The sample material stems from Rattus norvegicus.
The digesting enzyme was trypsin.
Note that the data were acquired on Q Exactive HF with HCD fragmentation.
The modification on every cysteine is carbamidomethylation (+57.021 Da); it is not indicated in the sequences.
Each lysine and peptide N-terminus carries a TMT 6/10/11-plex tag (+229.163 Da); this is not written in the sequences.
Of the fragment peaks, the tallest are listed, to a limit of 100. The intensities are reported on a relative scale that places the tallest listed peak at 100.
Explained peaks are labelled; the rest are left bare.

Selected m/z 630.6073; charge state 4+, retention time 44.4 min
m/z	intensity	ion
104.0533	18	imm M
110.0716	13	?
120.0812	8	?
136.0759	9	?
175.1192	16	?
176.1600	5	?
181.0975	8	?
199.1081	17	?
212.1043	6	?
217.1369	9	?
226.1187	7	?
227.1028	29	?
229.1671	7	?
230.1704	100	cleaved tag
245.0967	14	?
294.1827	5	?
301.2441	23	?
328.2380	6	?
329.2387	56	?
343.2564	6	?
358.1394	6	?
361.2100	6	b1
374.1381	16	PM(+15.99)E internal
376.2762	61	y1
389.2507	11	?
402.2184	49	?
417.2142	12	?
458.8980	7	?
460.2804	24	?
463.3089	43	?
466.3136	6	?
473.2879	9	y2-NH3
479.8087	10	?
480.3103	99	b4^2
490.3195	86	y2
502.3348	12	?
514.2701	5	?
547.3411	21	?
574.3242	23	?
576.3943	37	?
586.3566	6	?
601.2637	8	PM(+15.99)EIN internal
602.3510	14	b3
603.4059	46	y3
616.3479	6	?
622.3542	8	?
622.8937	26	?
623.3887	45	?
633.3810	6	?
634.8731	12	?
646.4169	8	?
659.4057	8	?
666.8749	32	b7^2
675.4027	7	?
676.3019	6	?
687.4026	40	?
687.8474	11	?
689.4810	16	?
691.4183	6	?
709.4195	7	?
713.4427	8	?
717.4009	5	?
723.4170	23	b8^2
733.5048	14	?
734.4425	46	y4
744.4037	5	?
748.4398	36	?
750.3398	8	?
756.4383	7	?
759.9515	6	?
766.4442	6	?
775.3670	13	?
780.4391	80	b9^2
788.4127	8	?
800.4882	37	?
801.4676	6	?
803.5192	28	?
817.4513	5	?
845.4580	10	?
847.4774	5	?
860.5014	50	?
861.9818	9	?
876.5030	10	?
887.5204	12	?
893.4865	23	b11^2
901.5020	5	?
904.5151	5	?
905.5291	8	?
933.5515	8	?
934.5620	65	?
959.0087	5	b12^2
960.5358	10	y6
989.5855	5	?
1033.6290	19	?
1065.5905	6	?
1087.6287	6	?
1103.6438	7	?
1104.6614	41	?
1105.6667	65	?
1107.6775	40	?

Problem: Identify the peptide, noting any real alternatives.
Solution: MQLKPM(+15.99)EINPEMLNK
Confidence: confident, 98%

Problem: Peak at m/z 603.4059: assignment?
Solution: m/z 603.4059 represents y3, namely the last 3 residues (LNK), charge 1+.

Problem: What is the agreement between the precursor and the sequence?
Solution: The m/z calculates to 630.6055, so the error is +2.8 ppm.

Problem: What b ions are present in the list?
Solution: b1, b3, b4, b7, b8, b9, b11 and b12.

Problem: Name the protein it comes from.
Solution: Ubiquitin carboxyl-terminal hydrolase isozyme L1 (Uchl1, Q00981), residues 1 to 15.